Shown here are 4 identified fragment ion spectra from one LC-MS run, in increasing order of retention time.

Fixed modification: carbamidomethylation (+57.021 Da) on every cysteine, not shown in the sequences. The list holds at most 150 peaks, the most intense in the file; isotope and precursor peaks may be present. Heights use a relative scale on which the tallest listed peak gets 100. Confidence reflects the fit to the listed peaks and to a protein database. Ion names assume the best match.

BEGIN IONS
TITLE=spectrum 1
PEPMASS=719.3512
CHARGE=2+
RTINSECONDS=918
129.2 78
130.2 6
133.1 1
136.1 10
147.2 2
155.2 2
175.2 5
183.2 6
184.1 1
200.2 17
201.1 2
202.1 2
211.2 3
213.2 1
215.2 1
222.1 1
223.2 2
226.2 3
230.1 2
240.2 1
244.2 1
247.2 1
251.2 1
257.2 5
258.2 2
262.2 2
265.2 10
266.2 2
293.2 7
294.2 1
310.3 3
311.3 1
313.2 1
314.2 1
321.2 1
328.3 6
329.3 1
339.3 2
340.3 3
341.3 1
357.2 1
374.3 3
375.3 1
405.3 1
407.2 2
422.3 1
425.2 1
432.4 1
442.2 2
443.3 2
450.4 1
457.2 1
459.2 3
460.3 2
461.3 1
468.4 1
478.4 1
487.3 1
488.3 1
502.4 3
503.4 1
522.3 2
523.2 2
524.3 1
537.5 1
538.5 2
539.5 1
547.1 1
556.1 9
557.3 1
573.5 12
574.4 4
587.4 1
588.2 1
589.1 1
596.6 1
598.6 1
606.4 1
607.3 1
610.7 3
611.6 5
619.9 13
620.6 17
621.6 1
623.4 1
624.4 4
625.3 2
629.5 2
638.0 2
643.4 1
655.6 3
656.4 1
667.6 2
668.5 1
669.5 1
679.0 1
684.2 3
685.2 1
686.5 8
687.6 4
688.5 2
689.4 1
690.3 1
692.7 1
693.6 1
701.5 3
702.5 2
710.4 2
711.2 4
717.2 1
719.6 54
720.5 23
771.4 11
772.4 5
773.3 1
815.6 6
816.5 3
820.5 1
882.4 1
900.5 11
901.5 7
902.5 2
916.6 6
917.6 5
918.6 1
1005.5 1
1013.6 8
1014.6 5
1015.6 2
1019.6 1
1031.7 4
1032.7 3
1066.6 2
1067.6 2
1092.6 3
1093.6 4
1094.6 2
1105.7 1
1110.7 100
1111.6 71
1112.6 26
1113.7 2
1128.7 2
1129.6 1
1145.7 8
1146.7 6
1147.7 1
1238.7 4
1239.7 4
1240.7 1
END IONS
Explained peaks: 175.2 y1 | 374.3 y3 | 502.4 y4 | 686.5 y6 | 815.6 y7 | 916.6 y8 | 1031.7 y9 | 1145.7 y10 | 638.0 y11^2 | 293.2 b2 | 407.2 b3 | 1013.6 y9-H2O | 1128.7 y10-NH3 | 265.2 a2 | 573.5 y5 or y10^2 | 687.6 y6 13C | 816.5 y7 13C | 917.6 y8 13C | 1032.7 y9 13C | 1129.6 y10-NH3 13C | 1146.7 y10 13C
Candidate sequences: {"YENDTEIAQAKR": 0.90}
Molecular formula: C60H96N18O23

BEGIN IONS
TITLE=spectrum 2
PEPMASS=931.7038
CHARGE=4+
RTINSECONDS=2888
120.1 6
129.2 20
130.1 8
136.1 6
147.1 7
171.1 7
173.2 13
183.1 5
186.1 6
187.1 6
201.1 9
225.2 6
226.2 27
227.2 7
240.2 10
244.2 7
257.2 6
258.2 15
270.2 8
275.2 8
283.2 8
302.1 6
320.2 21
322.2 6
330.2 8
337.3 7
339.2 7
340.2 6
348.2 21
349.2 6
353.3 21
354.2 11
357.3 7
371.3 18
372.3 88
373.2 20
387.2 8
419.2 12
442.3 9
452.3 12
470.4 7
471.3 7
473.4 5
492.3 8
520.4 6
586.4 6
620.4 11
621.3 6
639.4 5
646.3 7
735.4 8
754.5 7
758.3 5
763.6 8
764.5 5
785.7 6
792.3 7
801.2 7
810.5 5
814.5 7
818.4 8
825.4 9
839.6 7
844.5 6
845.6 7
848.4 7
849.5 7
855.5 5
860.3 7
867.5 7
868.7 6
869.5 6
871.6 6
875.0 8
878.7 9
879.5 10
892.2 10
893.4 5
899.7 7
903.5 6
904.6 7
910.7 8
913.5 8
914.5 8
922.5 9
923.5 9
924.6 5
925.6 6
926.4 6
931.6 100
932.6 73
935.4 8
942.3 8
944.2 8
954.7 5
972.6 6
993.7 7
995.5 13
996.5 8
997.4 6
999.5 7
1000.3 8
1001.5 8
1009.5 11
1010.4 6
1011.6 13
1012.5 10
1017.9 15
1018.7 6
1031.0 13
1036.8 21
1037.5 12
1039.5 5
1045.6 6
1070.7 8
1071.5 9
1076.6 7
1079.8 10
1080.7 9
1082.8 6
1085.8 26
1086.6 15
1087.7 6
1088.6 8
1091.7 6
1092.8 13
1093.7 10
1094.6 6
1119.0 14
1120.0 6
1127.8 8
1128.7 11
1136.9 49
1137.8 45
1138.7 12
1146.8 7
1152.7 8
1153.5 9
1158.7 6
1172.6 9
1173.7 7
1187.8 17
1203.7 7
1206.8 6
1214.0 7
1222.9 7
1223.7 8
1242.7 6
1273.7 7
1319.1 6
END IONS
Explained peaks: 147.1 y1 | 275.2 y2 | 372.3 y3 | 471.3 y4 | 922.5 y7 | 1009.5 y8 | 1172.6 y9 | 1273.7 y10 | 999.5 y16^2 | 1092.8 y18^2 | 1206.8 y20^2 | 1036.8 y27^3 | 171.1 b2 | 270.2 b3 | 371.3 b4 | 470.4 b5 | 814.5 b16^2 | 258.2 y2-NH3 | 353.3 b4-H2O | 452.3 b5-H2O | 810.5 b9-H2O | 120.1 immonium F | 136.1 immonium Y | 373.2 y3 13C | 1010.4 y8 13C | 1173.7 y9 13C
Candidate sequences: {"LGVTVFGPGKVEQEVSVKDNDDHTYSCQYVPQK": 0.99}
Molecular formula: C163H251N43O55S

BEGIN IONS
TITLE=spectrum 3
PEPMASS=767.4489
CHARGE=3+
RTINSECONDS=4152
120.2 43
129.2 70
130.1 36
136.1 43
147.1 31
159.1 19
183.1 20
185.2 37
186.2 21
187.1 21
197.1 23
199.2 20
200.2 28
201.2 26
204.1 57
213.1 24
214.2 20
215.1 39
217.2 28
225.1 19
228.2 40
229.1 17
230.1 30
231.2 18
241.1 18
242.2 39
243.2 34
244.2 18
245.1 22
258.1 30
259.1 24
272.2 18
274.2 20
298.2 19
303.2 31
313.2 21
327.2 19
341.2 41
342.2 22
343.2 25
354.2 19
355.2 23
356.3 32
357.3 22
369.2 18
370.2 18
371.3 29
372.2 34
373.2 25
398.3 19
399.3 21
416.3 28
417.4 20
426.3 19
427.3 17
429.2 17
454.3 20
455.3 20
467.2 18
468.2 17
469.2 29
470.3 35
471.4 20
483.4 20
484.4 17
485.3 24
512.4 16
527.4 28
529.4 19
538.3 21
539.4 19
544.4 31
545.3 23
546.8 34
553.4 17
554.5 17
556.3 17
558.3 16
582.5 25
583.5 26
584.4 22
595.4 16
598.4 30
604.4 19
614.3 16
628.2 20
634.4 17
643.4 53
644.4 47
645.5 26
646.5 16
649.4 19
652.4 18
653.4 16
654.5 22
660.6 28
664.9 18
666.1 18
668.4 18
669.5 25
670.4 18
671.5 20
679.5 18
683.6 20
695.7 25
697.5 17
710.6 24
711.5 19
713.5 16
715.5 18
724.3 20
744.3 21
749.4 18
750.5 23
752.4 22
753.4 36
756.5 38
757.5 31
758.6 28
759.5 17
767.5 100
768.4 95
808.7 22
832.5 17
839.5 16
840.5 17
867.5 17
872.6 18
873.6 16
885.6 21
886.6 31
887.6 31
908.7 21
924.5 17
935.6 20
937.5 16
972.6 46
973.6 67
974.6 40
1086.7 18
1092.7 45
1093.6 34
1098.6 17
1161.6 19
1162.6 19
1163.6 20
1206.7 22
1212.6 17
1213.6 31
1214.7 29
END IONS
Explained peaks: 272.2 y2 | 470.3 y4 | 598.4 y5 | 697.5 y6 | 924.5 y8 | 1092.7 y10 | 546.8 y10^2 | 1206.7 y11 | 660.6 y12^2 | 752.4 y14^2 | 908.7 y17^2 | 372.2 b3 | 485.3 b4 | 556.3 b5 | 679.5 y6-H2O | 225.1 b2-H2O | 354.2 b3-H2O | 467.2 b4-H2O | 215.1 a2 | 1093.6 y10 13C
Candidate sequences: {"EIEIAQILALNPALNVKPTPR": 0.99}
Molecular formula: C104H178N28O30

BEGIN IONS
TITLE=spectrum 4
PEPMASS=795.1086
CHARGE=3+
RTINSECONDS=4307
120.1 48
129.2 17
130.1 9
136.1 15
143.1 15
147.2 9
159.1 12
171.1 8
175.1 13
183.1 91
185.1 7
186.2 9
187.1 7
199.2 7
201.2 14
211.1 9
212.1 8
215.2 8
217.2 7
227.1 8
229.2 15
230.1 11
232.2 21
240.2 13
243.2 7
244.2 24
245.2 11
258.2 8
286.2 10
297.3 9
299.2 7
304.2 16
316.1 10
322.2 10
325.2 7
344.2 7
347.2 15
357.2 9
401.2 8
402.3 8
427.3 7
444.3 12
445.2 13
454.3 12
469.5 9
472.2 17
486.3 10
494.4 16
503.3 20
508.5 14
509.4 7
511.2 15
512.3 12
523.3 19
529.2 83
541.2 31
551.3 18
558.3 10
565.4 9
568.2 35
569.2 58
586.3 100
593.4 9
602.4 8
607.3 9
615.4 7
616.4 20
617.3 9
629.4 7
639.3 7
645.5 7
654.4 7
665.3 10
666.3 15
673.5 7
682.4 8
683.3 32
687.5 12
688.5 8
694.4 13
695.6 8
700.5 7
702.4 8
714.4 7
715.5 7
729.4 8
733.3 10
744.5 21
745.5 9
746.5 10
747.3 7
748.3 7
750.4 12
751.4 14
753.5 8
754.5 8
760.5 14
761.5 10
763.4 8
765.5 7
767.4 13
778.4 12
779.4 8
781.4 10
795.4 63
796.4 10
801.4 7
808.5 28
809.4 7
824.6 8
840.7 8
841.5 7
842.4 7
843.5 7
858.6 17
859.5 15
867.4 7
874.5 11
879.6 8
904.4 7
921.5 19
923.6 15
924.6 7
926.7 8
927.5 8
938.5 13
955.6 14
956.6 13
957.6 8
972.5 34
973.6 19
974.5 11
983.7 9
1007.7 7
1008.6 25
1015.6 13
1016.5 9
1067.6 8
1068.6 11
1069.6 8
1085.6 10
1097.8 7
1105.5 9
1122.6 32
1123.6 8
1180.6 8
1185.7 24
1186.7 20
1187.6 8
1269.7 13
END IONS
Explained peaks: 175.1 y1 | 503.3 y4 | 616.4 y5 | 687.5 y6 | 344.2 y6^2 | 744.5 y7 | 858.6 y8 | 972.5 y9 | 1085.6 y10 | 171.1 b2 | 357.2 b3 | 486.3 b4 | 824.6 b7 | 923.6 b8 | 1185.7 b10 | 593.4 b10^2 | 763.4 b13^2 | 841.5 y8-NH3 | 955.6 y9-NH3 | 143.1 a2 | 120.1 immonium F | 159.1 immonium W | 617.3 y5 13C | 745.5 y7 13C | 924.6 b8 13C | 973.6 y9 13C | 1186.7 b10 13C
Candidate sequences: {"AVWEKPIVFDILNNGAITNLR": 0.99}
Molecular formula: C110H175N29O30

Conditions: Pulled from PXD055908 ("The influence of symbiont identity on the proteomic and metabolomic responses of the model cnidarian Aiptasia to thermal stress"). Species sampled: Exaiptasia diaphana. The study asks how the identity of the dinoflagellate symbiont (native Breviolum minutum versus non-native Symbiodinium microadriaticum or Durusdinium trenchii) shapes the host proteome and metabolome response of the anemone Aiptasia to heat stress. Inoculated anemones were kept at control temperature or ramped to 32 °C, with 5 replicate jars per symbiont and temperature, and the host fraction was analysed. Conditions of this sample: material: host tissue fraction (symbionts removed). Digestion of the proteins employed trypsin. These are HCD spectra acquired on Orbitrap Fusion Lumos. Fragment m/z values are accurate only to about 0.5.